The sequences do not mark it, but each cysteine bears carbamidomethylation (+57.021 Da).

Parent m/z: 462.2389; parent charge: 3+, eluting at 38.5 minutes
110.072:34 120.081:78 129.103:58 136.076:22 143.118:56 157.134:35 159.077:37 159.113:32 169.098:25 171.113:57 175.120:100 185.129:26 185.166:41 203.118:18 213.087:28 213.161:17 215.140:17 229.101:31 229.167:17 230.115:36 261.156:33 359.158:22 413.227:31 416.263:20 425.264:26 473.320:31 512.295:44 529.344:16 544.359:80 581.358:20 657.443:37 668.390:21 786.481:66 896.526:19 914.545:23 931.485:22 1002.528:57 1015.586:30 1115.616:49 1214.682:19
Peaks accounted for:
  175.120 y1 +R
  425.264 y3 +LH
  581.358 y5 +GV
  159.077 b2 +TG
  110.072 immonium H
  120.081 immonium F
Peptide call: TGTFPDANGVLHR
Confidence in the match: highly likely, 90%
Chemical formula: C60H93N19O19; Error: +3.9 ppm; Matched intensity: 21%; Backbone bonds with an ion: 4 of 12; Observed mass: 1383.695 Da
Probably mixed in: VSALTQEIAAVRK, 3+, precursor 462.61. Ions: y4 473.320, y5 544.359, y6 657.443, y7 786.481, y8 914.545, y9 1015.586

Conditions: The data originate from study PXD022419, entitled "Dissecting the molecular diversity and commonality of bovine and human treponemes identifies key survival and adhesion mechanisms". Conditions of this sample: material: cell pellet. Proteolytic enzyme: trypsin. Data acquired on Q Exactive.